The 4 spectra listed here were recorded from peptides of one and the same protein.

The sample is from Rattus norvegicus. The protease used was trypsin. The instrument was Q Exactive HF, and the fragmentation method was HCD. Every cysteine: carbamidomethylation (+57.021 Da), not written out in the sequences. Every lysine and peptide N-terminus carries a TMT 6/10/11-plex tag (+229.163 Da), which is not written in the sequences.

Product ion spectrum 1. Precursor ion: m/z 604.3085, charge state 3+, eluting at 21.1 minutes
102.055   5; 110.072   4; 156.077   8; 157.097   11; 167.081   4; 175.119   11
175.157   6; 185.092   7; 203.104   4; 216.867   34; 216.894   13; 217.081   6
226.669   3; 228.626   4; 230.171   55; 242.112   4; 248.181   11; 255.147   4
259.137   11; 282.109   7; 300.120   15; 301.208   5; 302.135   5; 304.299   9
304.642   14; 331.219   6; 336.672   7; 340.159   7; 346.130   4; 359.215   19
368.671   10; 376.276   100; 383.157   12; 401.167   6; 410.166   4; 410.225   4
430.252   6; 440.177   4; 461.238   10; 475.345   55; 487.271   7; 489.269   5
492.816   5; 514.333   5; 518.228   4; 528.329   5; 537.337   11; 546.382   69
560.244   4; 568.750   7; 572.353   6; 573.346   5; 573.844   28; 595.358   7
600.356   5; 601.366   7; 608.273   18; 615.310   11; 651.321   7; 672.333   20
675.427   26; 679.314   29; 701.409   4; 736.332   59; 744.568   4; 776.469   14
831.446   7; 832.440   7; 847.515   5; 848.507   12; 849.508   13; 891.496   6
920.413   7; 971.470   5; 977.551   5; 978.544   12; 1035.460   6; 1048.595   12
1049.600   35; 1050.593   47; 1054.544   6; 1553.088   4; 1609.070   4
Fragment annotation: 376.276 y1 +K, 475.345 y2 +V, 546.382 y3 +A, 675.427 y4 +E, 776.469 y5 +T, 891.496 y6 +D, 978.544 y7 +S, 301.208 b1 +A, 461.238 b2 +C, 608.273 b3 +M[+15.9949], 679.314 b4 +A, 736.332 b5 +G, 920.413 b7 +PS, 1035.460 b8 +D, 615.310 b4-CH4SO, 672.333 b5-CH4SO, 651.321 a4, 242.112 internal GPS, 282.109 internal PSD-H2O, 300.120 internal PSD, 302.135 internal TEA, 401.167 internal PSDT, 102.055 imm. E, 230.171 intact tag
Top candidate: ACM[+15.9949]AGPSDTEAVK
Probability correct: 0.99
Likely co-fragmented peptide: EAGITEK/2 at m/z 603.36, with 430.252 b2, 487.271 b3, 600.356 b4, 701.409 b5, 847.515 y6

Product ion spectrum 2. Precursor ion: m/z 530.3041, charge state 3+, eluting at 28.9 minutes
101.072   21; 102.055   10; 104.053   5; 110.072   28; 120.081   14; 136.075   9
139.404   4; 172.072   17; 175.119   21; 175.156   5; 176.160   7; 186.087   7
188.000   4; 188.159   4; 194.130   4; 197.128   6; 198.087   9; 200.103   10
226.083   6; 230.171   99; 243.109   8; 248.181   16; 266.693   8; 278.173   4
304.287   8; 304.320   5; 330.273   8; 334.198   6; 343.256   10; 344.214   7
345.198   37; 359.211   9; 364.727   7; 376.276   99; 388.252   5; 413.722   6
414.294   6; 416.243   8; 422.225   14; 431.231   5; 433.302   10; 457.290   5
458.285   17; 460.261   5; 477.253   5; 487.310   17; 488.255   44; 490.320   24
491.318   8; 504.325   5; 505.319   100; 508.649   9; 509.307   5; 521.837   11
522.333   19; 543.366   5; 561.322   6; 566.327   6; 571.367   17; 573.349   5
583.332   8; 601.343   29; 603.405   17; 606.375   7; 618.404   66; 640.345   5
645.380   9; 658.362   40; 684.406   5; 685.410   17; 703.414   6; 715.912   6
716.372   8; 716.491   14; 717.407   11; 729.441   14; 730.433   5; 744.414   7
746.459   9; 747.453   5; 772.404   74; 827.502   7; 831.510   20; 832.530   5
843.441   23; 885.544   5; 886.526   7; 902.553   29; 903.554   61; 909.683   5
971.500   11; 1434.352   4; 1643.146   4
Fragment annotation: 376.276 y1 +K, 505.319 y2 +E, 618.404 y3 +L, 746.459 y4 +Q, 359.211 b1 +E, 488.255 b2 +E, 601.343 b3 +I, 658.362 b4 +G, 772.404 b5 +N, 843.441 b6 +A, 971.500 b7 +Q, 487.310 y2-H2O, 729.441 y4-NH3, 364.727 y4-H2O(2+), 583.332 b3-H2O, 640.345 b4-H2O, 460.261 a2, 573.349 a3, 744.414 a5, 243.109 internal GNA, 101.072 imm. Q, 102.055 imm. E, 230.171 intact tag
Top candidate: EEIGNAQLEK
Probability correct: 0.99

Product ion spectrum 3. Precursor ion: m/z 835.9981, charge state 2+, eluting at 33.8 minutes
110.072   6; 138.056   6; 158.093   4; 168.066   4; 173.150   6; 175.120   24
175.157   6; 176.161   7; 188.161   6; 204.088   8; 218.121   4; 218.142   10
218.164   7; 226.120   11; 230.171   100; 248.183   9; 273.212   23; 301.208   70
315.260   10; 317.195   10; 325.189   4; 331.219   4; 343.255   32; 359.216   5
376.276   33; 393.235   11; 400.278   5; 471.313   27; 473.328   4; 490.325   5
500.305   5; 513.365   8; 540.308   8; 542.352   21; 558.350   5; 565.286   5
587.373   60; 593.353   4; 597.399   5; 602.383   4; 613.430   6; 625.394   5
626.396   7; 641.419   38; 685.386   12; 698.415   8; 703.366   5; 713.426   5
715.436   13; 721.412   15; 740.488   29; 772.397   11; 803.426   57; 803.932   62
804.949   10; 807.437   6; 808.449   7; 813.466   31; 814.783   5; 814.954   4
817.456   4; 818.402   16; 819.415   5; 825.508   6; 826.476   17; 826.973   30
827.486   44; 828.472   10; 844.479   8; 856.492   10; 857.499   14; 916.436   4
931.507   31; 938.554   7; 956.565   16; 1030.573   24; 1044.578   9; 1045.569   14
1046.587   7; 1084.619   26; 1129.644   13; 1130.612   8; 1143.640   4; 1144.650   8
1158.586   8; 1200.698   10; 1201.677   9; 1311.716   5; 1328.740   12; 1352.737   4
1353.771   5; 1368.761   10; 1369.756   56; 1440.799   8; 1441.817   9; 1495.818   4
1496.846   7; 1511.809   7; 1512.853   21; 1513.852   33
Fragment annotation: 376.276 y1 +K, 587.373 y3 +PN, 715.436 y4 +Q, 844.479 y5 +E, 931.507 y6 +S, 1030.573 y7 +V, 1129.644 y8 +V, 1328.740 y10 +QA, 343.255 b1 +L, 471.313 b2 +Q, 542.352 b3 +A, 641.419 b4 +V, 740.488 b5 +V, 956.565 b7 +SE, 1084.619 b8 +Q, 1311.716 y10-NH3, 938.554 b7-H2O, 315.260 a1, 827.486 parent-NH3(2+), 230.171 intact tag
Top candidate: LQAVVSEQPNK
Probability correct: 0.99
Likely co-fragmented peptide: APQVSTPTLVEAAR/2 at m/z 834.98, with 175.120 y1, 317.195 y3, 813.466 b6, 856.492 y8, 1143.640 y11

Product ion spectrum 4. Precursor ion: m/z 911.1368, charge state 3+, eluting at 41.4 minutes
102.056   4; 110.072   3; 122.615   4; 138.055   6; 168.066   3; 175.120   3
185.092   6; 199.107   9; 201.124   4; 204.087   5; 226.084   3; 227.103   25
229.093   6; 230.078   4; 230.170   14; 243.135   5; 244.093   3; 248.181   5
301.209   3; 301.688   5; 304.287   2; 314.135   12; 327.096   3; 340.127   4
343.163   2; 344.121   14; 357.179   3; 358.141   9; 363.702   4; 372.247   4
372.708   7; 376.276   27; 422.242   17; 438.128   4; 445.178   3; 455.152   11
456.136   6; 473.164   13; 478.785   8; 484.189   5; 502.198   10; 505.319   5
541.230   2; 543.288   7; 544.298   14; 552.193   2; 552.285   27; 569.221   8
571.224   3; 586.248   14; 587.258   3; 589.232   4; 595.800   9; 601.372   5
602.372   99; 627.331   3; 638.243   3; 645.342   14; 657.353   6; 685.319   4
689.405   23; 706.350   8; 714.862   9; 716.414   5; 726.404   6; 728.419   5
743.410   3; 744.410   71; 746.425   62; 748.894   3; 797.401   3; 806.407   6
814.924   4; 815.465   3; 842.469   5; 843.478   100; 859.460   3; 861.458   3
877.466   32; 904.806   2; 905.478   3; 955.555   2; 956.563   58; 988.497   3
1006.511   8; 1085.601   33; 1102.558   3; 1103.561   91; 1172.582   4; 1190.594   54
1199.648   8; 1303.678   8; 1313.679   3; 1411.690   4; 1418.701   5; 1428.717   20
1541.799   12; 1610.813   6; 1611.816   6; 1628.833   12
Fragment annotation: 376.276 y1 +K, 505.319 y2 +E, 602.372 y3 +P, 301.688 y3(2+), 689.405 y4 +S, 746.425 y5 +G, 877.466 y6 +M, 1006.511 y7 +E, 1103.561 y8 +P, 552.285 y8(2+), 1190.594 y9 +S, 595.800 y9(2+), 1303.678 y10 +I, 1418.701 y11 +D, 301.209 b1 +A, 372.247 b2 +A, 544.298 b4 +GD, 645.342 b5 +T, 744.410 b6 +V, 843.478 b7 +V, 956.563 b8 +I, 1085.601 b9 +E, 1199.648 b10 +N, 1313.679 b11 +N, 1428.717 b12 +D, 1541.799 b13 +I, 1628.833 b14 +S, 728.419 y5-H2O, 859.460 y6-H2O, 988.497 y7-H2O, 1172.582 y9-H2O, 627.331 b5-H2O, 726.404 b6-H2O, 1411.690 b12-NH3, 1610.813 b14-H2O, 1611.816 b14-NH3, 716.414 a6, 185.092 internal SP, 199.107 internal PE-CO, 201.124 internal TV, 226.084 internal EN-H2O, 227.103 internal PE, 229.093 internal NN, 230.078 internal ND, 243.135 internal IE, 244.093 internal EN, 314.135 internal SPE, 343.163 internal NDI, 344.121 internal NND, 357.179 internal IEN, 358.141 internal PEM, 445.178 internal SPEM, 473.164 internal ENND, 502.198 internal PEMGS, 102.056 imm. E, 230.170 intact tag
Top candidate: AAGDTVVIENNDISPEMGSPEK
Probability correct: 0.99

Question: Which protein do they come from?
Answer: Kinectin 1 (Ktn1, A0A8I6A4W2).

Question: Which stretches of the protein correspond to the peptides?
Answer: LQAVVSEQPNK (719-729), EEIGNAQLEK (845-854), ACMAGPSDTEAVK (1078-1090), AAGDTVVIENNDISPEMGSPEK (1275-1296).

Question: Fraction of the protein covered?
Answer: The peptides include 56 of the 1325 residues of the protein (4%).